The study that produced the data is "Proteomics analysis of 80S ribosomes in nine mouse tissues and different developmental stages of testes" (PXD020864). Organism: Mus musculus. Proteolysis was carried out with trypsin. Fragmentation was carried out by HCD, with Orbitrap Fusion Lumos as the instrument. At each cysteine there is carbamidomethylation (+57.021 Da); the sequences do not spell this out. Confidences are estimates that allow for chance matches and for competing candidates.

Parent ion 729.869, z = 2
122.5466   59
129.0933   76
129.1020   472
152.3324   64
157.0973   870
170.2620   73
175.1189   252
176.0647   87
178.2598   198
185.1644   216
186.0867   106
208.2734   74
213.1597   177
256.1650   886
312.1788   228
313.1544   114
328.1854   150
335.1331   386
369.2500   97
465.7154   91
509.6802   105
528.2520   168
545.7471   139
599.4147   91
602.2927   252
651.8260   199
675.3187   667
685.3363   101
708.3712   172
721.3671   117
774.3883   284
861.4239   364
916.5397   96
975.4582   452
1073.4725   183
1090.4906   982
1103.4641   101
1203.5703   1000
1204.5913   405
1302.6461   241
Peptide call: [Carbamyl]-IVLDNSVFSEHR
ID confidence: 85%
Close rivals: nothing close
Modifications: carbamylation on the N-terminus | Calculated monoisotopic mass: 1457.7263 Da | Explained intensity: 78% | Cleavages seen: 10 of 11 | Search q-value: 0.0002 | Order taken from the database: S9-E10
Ion assignments:
  175.1189 y1
  312.1788 y2
  528.2520 y4
  675.3187 y5
  774.3883 y6
  861.4239 y7
  975.4582 y8
  1090.4906 y9
  545.7471 y9^2
  1203.5703 y10
  602.2927 y10^2
  1302.6461 y11
  651.8260 y11^2
  157.0973 b1
  256.1650 b2
  369.2500 b3
  1073.4725 y9-17
  129.1020 a1
  721.3671 precursor-17^2
  185.1644 internal VL-28
  213.1597 internal VL
  328.1854 internal VLD